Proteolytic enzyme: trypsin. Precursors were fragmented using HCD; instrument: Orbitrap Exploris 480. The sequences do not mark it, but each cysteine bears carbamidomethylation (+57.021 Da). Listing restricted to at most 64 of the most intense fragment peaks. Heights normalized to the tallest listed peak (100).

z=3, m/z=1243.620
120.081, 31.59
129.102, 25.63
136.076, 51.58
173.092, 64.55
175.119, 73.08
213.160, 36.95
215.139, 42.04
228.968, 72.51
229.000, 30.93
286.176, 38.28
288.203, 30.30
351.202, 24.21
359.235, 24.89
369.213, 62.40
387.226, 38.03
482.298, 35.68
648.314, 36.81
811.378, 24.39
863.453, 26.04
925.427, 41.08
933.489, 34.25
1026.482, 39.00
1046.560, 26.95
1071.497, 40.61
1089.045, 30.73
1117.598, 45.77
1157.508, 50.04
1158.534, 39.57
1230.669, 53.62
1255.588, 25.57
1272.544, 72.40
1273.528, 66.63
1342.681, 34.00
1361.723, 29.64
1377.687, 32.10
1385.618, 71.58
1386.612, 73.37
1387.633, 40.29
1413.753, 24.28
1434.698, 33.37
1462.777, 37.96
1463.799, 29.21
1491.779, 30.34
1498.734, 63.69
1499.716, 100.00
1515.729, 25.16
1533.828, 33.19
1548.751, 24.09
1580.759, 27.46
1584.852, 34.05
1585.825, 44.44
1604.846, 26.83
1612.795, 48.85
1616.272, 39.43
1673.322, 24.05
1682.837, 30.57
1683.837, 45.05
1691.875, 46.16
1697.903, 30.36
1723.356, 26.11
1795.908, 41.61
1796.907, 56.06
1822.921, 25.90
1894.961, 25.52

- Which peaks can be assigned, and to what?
  y1 +R	175.119
y2 +L	288.203
y3 +A	359.235
y5 +CE	648.314
y6 +Y	811.378
y7 +N	925.427
y9 +MT	1157.508
y10 +D	1272.544
y11 +I	1385.618
y14 +AIL	1682.837
y15 +L	1795.908
y16 +V	1894.961
b2 +TA	173.092
b3 +L	286.176
b4 +T	387.226
b8	863.453
b4-H2O	369.213
b5-H2O	482.298
b14-H2O	1548.751
imm. F	120.081
imm. Y	136.076
y11 iso1	1386.612
y14 iso1	1683.837
y15 iso1	1796.907

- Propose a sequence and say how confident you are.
  TALTLAEYLAFEQDMHVLAILIDMTNYCEALR
Chance of being right: 99%

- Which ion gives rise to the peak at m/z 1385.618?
  The ion at m/z 1385.618 is y11, corresponding to the last 11 residues (IDMTNYCEALR), charge 1+.

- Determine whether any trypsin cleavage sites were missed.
  No missed sites.